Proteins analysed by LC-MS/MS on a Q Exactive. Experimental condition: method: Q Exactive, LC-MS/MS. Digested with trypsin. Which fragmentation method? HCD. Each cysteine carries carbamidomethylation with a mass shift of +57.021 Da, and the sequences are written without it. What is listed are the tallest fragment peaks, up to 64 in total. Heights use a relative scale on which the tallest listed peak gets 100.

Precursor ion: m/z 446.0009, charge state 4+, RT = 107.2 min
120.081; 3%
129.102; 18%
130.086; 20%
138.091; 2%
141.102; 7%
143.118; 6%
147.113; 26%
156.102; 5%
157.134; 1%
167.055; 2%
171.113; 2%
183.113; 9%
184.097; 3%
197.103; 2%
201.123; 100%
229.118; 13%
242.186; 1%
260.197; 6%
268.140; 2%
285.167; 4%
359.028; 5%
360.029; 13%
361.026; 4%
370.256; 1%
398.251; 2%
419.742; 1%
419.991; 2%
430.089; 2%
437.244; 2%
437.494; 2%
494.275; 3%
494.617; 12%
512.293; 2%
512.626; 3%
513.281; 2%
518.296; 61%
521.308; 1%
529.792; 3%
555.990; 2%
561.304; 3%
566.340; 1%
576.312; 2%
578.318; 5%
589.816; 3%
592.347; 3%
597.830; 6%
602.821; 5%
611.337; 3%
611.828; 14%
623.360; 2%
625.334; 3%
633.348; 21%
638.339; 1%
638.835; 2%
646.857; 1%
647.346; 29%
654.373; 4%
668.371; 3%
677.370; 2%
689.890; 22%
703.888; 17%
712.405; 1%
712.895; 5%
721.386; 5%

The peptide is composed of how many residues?
18 amino acid residues.

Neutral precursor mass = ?
The value is 1779.974 Da, the product of (m/z − 1.00728) and 4.

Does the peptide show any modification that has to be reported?
No, none.

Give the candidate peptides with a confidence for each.
1) DLAGRLPAGPRGMGTALK	99%

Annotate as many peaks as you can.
[(147.11, "y1"), (260.20, "y2"), (677.37, "y7"), (494.28, "y10++"), (529.79, "y11++"), (578.32, "y12++"), (494.62, "y15+++"), (518.30, "y16+++"), (555.99, "y17+++"), (229.12, "b2"), (513.28, "b5"), (129.10, "y1-H2O"), (130.09, "y1-NH3"), (242.19, "y2-H2O"), (638.34, "b13-NH3++"), (201.12, "a2"), (285.17, "AGR internal"), (398.25, "LAGR internal"), (638.84, "b13-NH3++ 13C")]